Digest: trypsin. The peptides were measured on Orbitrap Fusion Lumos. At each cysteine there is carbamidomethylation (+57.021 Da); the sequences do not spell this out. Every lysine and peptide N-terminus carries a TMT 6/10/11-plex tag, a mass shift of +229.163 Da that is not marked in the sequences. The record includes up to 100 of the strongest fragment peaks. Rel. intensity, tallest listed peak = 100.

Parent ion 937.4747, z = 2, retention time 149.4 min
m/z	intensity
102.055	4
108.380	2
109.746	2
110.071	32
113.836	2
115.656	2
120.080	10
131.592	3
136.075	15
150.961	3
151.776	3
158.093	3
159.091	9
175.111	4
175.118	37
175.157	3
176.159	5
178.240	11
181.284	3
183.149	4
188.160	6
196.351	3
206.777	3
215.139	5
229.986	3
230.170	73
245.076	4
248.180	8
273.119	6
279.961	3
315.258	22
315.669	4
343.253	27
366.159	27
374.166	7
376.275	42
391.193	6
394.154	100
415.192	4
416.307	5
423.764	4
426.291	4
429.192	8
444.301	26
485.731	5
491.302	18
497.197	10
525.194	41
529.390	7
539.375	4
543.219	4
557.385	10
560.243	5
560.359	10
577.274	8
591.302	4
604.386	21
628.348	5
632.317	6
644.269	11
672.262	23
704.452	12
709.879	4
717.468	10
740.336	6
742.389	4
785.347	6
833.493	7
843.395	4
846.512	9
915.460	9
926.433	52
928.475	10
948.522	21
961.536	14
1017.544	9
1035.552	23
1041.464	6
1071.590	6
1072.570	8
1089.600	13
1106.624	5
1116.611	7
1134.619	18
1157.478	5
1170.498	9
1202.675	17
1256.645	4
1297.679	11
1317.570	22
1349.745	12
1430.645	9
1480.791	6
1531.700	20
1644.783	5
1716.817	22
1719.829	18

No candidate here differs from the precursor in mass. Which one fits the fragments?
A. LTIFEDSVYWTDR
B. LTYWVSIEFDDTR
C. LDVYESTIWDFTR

A fits best.

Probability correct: 0.90
Peaks accounted for: 230.17 intact tag; 926.43 y7; 175.12 y1; 343.25 b1; 444.30 b2; 1035.55 b7; 1317.57 y10; 315.26 a1; 948.52 b6; 1531.70 y12; 1134.62 b8; 136.08 Y immonium; 704.45 b4; 1297.68 b9; 928.48 parent-H2O²⁺; 557.39 b3; 120.08 F immonium; 1430.65 y11; 159.09 W immonium; 1017.54 b7-H2O; 1170.50 y9; 577.27 y4; 374.17 y3-NH3; 833.49 b5; 529.39 a3; 1116.61 b8-H2O; 1041.46 y8; 391.19 y3; 740.34 y5; 273.12 y2-NH3; 560.24 y4-NH3; 1106.62 a8; 416.31 a2; 539.38 b3-H2O; 426.29 b2-H2O; 102.06 E immonium; 158.09 y1-NH3